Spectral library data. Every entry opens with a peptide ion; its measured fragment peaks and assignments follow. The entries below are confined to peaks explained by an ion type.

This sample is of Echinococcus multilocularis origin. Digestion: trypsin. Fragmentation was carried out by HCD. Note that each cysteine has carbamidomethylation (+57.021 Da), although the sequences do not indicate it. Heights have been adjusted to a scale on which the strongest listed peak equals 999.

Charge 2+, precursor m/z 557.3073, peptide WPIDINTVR
86.097 999 imm(L/I)
159.092 388 imm(W)
175.119 152 y1
183.149 189 internal PI-CO
201.123 40 internal TV
211.145 47 internal PI
229.118 24 internal ID
256.145 39 a2
274.188 23 y2
284.139 31 b2
326.170 57 internal PID
464.267 75 y8^2
489.273 122 y4
602.360 229 y5
717.388 361 y6
830.474 177 y7
927.526 244 y8
Confidence in the match: 0.99

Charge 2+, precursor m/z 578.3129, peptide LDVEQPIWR
84.045 174 imm(E-H2O)
86.097 999 imm(L/I)
88.040 41 imm(D)
101.071 109 imm(Q)
102.055 154 imm(E)
112.087 52 imm(R-NH3)
158.092 54 y1-NH3
159.092 85 imm(W)
175.119 384 y1
183.149 133 internal PI-CO
201.124 328 a2
211.144 92 internal PI
229.118 380 b2
240.098 51 internal EQ-H2O
258.109 50 internal EQ
328.187 77 b3
344.176 55 y2-NH3
361.199 88 y2
554.308 55 y4-NH3
571.335 465 y4
682.370 83 y5-NH3
699.393 192 y5
810.422 38 y6-H2O
828.437 231 y6
927.506 118 y7
1042.530 82 y8
Confidence in the match: 0.99

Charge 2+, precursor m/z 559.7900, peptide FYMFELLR
84.045 27 imm(E-H2O)
86.097 255 imm(L/I)
102.055 22 imm(E)
104.053 93 imm(M)
112.087 17 imm(R-NH3)
120.081 999 imm(F)
136.076 774 imm(Y)
158.093 37 y1-NH3
175.119 223 y1
199.180 20 internal LL-CO
215.139 14 internal EL-CO
227.175 21 internal LL
243.133 21 internal EL
249.124 29 internal FE-CO
251.122 54 internal MF-CO
271.176 52 y2-NH3
277.119 57 internal FE
279.117 48 internal MF
283.144 636 a2
288.203 32 y2
311.139 148 b2
384.259 31 y3-NH3
390.203 36 internal FEL
401.287 104 y3
408.158 84 internal MFE
521.242 26 internal MFEL
530.331 111 y4
660.368 18 y5-NH3
677.398 310 y5
808.438 502 y6
971.502 72 y7
Confidence in the match: 0.99

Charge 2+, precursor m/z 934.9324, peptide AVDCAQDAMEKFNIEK
129.102 999 y1-H2O
130.087 314 y1-NH3
133.043 240 imm(C(cam))
143.118 921 a2
147.113 471 y1
171.113 583 b2
204.082 125 internal CA-CO
232.075 124 internal CA
248.072 151 internal DC-CO
258.146 571 a3
262.119 171 internal FN
276.065 456 internal DC
276.155 332 y2
286.140 473 b3
315.131 154 internal AQD
347.102 346 internal DCA
360.134 156 internal CAQ
389.241 207 y3
446.173 172 b4
475.160 201 internal DCAQ
503.284 392 y4
517.210 186 b5
650.356 417 y5
778.443 265 y6
792.367 168 y13^2
849.880 203 y14^2
907.484 293 y7
1038.528 258 y8
1109.565 446 y9
1224.589 477 y10
1335.630 214 y11-NH3
1352.647 240 y11
1423.688 219 y12
Confidence in the match: 0.99